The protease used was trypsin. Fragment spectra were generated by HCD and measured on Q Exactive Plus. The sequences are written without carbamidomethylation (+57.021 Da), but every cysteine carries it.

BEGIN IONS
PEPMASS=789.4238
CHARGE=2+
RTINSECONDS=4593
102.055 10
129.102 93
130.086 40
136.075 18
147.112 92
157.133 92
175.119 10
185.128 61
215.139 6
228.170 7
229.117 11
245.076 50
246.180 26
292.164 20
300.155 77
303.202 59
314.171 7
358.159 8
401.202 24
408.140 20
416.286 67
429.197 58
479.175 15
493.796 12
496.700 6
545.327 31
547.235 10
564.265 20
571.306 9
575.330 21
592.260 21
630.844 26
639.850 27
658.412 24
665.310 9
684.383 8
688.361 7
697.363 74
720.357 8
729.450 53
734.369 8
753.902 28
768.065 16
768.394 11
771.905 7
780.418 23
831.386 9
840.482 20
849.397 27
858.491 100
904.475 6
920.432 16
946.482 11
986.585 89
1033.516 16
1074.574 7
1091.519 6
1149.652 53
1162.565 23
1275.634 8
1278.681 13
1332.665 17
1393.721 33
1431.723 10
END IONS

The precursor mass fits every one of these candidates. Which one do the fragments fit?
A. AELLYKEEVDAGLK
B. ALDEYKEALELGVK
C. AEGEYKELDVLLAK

Candidate B. The counts of b and y ions that match are 4 for A, 29 for B and 5 for C.

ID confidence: very high, 99%
What each peak is: y8 at 858.491; y1-H2O at 129.102; a2 at 157.133; y1 at 147.112; y9 at 986.585; b3 at 300.155; y12++ at 697.363; y4 at 416.286; b2 at 185.128; y3 at 303.202; b4 at 429.197; y10 at 1149.652; y7 at 729.450; internal-DE at 245.076; y1-NH3 at 130.086; y12 at 1393.721; y5 at 545.327; y13++ at 753.902; b7 at 849.397; y11++ at 639.850; y2 at 246.180; y11-H2O++ at 630.844; y6 at 658.412; a4 at 401.202; b10 at 1162.565; precursor-H2O++ at 780.418; y10++ at 575.330; b5 at 592.260; internal-YK at 292.164; a5 at 564.265; internal-DEY at 408.140; y8-H2O at 840.482; imm(Y) at 136.075; b12 at 1332.665; b8 at 920.432; b9 at 1033.516; y11 at 1278.681; y9++ at 493.796; internal-LD at 229.117; b13 at 1431.723; imm(E) at 102.055; b7-H2O at 831.386; b11 at 1275.634; internal-LDE at 358.159; b6 at 720.357; y2-H2O at 228.170; y12-H2O++ at 688.361; internal-EAL at 314.171